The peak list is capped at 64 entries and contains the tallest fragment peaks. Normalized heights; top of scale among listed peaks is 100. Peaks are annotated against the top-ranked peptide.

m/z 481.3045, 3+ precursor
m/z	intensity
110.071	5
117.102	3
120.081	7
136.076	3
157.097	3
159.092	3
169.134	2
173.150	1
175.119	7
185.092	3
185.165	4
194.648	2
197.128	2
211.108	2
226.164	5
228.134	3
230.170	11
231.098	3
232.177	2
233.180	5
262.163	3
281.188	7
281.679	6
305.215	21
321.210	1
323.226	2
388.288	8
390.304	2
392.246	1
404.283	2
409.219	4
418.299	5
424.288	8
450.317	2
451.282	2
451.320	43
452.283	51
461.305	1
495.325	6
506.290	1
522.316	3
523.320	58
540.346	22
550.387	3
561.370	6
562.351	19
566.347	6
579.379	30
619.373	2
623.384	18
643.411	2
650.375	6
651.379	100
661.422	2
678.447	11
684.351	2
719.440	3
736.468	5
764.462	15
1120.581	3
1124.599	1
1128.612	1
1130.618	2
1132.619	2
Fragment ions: 451.32: y1; 226.16: y1++; 579.38: y2; 678.45: y3; 452.28: b1; 523.32: b2; 651.38: b3; 764.46: b4; 561.37: y2-H2O; 562.35: y2-NH3; 281.68: y2-NH3++; 661.42: y3-NH3; 424.29: a1; 495.33: a2; 623.38: a3; 736.47: a4; 228.13: int(VQ); 120.08: immonium F; 305.22: intact tag
Putative peptide: (+304.21)-FAQIVQK(+304.21) [very high]
Modified residues: a TMTpro tag on the N-terminus and a TMTpro tag on K7
Chemical formula: C55[13C]14H114N12[15N]4O16
Precursor error: -2.3 ppm
Share of listed intensity explained: 72%
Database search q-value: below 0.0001
Protein: Mitochondrial import inner membrane translocase subunit Tim8 B (TIMM8B, Q9Y5J9)
Protein positions: 74-80
Taxon: Homo sapiens
Observed mass: 1440.892 Da
Order not fixed by the main ion series: none

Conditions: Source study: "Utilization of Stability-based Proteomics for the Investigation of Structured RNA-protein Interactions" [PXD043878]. The sample is from Homo sapiens. Sample conditions: strain: LNCaP; material: nuclear lysate. Enzymatic digestion was performed using trypsin. Mass spectrometer: Orbitrap Exploris 480. Fragmentation method: HCD.